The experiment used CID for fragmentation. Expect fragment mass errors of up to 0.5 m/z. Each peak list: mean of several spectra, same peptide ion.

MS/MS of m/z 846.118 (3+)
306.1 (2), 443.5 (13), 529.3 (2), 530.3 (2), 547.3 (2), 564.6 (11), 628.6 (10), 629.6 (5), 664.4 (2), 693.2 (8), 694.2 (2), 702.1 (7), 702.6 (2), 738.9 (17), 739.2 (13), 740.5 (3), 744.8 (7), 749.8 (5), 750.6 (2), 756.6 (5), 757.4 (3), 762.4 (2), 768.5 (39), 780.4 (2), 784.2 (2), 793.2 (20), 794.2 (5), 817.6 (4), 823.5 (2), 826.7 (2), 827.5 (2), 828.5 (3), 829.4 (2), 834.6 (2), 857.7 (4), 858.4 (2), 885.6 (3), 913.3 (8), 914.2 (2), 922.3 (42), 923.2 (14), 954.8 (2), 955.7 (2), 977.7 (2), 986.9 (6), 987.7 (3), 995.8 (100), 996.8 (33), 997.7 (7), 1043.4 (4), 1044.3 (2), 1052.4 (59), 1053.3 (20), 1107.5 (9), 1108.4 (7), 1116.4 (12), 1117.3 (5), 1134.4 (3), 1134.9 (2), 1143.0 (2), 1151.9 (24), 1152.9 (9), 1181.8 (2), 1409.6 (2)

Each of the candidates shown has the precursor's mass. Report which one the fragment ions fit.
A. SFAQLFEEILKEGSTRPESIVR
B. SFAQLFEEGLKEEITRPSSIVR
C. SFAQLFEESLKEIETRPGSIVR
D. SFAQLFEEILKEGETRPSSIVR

C; SFAQLFEESLKEIETRPGSIVR. Matched ions (b and y): 13 for A, 12 for B, 23 for C and 13 for D.

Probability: 0.99
Peak identities: b3+ at 306.1 | y8++ at 443.5 | b5+ at 547.3 | y10++ at 564.6 | y6+ or y11++ at 628.6 | y12++ at 693.2 | y19-NH3+++ or y19-H2O+++ at 738.9 | y13-H2O++ at 740.5 | y20+++ at 768.5 | y14++ at 793.2 | b14++ at 826.7 | y15++ at 857.7 | y8+ at 885.6 | y16++ at 922.3 | y17++ at 995.8 | y18++ at 1052.4 | y19-H2O++ or y19-NH3++ at 1107.5 | y19++ at 1116.4 | y20++ at 1151.9 | b21++ at 1181.8 | b12+ at 1409.6